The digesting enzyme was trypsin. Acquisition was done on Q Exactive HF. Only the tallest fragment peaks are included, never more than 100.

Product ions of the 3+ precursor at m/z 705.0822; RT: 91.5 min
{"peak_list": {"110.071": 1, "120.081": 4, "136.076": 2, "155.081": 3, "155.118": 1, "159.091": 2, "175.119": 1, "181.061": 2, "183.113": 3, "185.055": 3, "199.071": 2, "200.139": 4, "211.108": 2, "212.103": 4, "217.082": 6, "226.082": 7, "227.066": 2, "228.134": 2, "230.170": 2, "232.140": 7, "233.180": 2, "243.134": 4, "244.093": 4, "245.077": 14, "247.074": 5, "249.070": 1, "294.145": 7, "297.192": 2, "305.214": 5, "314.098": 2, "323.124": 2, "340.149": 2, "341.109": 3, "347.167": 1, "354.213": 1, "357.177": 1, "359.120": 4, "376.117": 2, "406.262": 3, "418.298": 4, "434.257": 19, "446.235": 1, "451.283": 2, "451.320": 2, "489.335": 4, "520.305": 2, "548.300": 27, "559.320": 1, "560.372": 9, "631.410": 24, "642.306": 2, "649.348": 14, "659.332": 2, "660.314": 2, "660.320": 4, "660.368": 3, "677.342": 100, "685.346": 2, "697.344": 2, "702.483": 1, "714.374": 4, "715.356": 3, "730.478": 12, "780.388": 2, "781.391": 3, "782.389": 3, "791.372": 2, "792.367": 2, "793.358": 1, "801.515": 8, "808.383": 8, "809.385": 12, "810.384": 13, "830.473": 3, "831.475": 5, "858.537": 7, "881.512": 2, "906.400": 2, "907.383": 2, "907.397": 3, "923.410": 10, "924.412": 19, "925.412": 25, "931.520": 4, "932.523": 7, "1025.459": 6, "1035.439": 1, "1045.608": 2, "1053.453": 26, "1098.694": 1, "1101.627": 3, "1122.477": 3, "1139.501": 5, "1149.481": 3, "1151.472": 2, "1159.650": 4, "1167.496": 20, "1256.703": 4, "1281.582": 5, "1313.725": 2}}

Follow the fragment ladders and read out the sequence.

The neutral mass is 2112.225 Da for the 3+ precursor at m/z 705.0822.

The y series is read from the C-terminus and starts from water plus a proton (19.018):
y1 175.119: +156.101 = R
y2 232.140: +57.021 = G
y3 347.167: +115.027 = D
y4 446.235: +99.068 = V
y5 559.320: +113.085 = L/I
y6 660.368: +101.048 = T
y8 830.473: +170.105 = possibly A + V, or G + L/I
y9 931.520: +101.047 = T
y11 1101.627: +170.107 = possibly A + V, or G + L/I
The last y ion falls 1011.61 short of MH+, which corresponds to a stretch that the mass alone does not identify

Stepping through the b ions from the N-terminus, beginning from a proton (1.007):
b1 418.298: +417.291 = L/I with the terminal +304.21
b2 489.335: +71.037 = A
b3 560.372: +71.037 = A
b4 631.410: +71.038 = A
b5 730.478: +99.068 = V
b6 801.515: +71.037 = A
b7 858.537: +57.022 = G

Joining the ladders at b 858.537 and y 1101.627: 154.08 = possibly G + P

Partial sequence: (tmtpro)-LAAAVAG[154.08 Da][170.107 Da]T[170.105 Da]TLVDGR. Any L could be I.

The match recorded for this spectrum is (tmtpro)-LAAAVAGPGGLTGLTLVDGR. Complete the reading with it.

- PG: calculated 154.074, observed 154.08
- GL: calculated 170.106, observed 170.107
- GL: calculated 170.106, observed 170.105
Whole peptide: calculated 2112.223 Da, measured 2112.225.

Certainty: 0.99
Ions assigned: 175.119 [y1], 232.140 [y2], 305.214 [whole tag], 347.167 [y3], 418.298 [b1], 446.235 [y4], 489.335 [b2], 559.320 [y5], 560.372 [b3], 631.410 [b4], 660.368 [y6], 702.483 [a5], 730.478 [b5], 801.515 [b6], 830.473 [y8], 858.537 [b7], 931.520 [y9], 1101.627 [y11]